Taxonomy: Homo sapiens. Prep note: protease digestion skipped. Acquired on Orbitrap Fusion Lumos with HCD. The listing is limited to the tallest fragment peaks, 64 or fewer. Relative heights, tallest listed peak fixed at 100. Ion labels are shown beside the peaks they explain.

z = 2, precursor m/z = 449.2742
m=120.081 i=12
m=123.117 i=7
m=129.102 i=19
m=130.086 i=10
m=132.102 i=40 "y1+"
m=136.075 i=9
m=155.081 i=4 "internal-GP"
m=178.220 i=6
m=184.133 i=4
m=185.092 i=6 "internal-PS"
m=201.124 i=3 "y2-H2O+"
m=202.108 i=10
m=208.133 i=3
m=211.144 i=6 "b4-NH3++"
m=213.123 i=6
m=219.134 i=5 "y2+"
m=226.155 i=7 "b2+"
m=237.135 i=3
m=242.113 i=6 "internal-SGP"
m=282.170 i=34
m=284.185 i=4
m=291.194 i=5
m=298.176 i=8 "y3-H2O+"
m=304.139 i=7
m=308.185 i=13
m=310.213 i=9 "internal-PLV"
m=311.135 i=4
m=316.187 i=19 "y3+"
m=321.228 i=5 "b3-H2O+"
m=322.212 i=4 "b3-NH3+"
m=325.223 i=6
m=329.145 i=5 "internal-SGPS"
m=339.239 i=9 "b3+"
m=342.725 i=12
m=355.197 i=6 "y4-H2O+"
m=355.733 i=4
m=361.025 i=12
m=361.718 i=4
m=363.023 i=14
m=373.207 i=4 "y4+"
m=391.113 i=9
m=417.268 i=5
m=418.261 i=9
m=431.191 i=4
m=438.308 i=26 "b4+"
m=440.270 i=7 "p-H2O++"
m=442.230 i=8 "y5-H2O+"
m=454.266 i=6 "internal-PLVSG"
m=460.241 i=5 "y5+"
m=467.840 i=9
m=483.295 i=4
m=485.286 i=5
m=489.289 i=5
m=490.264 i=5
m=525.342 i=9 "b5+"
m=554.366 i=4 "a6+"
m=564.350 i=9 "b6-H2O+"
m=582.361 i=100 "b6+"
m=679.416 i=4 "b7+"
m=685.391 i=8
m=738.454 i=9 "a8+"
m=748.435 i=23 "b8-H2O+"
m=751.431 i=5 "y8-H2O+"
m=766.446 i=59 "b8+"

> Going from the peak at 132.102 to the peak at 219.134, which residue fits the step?
Difference 87.032, in line with serine (S) (residue mass 87.032).

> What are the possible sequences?
* KPLVSGPSL: 99%

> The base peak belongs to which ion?
Ion b6+ is the peak at m/z 582.361: the first 6 residues (KPLVSG), charge 1+.

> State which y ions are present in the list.
y1, y2, y3, y4 and y5.

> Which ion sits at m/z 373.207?
The peak at m/z 373.207 is assigned to y4+, which represents the last 4 residues (GPSL), charge 1+.